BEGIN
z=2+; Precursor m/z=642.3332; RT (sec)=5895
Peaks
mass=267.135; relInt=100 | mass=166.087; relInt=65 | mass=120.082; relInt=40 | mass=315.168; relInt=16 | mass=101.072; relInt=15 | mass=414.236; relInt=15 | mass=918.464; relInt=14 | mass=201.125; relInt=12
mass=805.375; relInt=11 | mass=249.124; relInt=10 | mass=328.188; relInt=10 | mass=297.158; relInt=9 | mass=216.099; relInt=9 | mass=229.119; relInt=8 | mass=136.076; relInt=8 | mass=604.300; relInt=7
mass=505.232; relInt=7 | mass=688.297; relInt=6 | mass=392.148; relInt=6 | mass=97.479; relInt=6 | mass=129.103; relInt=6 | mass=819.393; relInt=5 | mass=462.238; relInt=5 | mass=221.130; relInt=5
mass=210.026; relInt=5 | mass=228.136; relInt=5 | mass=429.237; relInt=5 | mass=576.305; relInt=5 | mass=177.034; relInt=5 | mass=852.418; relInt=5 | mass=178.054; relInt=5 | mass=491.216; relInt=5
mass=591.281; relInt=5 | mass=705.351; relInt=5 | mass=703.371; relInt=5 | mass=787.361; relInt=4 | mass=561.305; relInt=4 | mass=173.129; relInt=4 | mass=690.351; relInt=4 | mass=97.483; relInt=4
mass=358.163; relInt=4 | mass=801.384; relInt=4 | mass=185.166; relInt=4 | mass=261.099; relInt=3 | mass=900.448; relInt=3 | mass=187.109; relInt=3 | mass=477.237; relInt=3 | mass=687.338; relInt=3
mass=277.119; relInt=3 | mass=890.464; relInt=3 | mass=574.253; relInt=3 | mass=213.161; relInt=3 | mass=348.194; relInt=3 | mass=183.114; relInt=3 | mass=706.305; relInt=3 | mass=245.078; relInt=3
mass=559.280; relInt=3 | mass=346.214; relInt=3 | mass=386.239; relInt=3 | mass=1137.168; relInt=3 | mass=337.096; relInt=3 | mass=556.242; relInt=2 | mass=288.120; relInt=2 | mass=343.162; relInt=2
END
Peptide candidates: {"VSQVFEDLVTF": 0.99}
Modified residues: none
Calculated monoisotopic mass: 1282.6445 Da
Matched intensity: 80%
Bonds covered: 9 of 10
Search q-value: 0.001
Specificity: one end was not made by the enzyme
Fragment ions: y_1 at 166.087, y_2 at 267.135, b_2 at 187.109, b_3 at 315.168, b_4 at 414.236, b_5 at 561.305, b_6 at 690.351, b_7 at 805.375, b_8 at 918.464, y_2-H2O at 249.124, y_3-H2O at 348.194, y_5-H2O at 576.305, y_6-H2O at 705.351, y_7-H2O at 852.418, b_3-H2O at 297.158, b_7-H2O at 787.361, b_8-H2O at 900.448, a_4 at 386.239, a_8 at 890.464, int VT-CO at 173.129, int VT-H2O at 183.114, int LV-CO at 185.166, int VT at 201.125, int LV at 213.161, int SQ at 216.099, int QV at 228.136, int DL at 229.119, int ED at 245.078, int FE at 277.119, int DLV at 328.188, int EDL at 358.163, int FED at 392.148, int DLVT at 429.237, int SQVF at 462.238, int VFED at 491.216, int FEDL at 505.232, imm Q at 101.072, imm F at 120.082

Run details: Sample conditions: organism: Montipora capitata; material: skeletal matrix; treatment: non-bleached. For digestion, trypsin was used. Acquired on Q Exactive with HCD.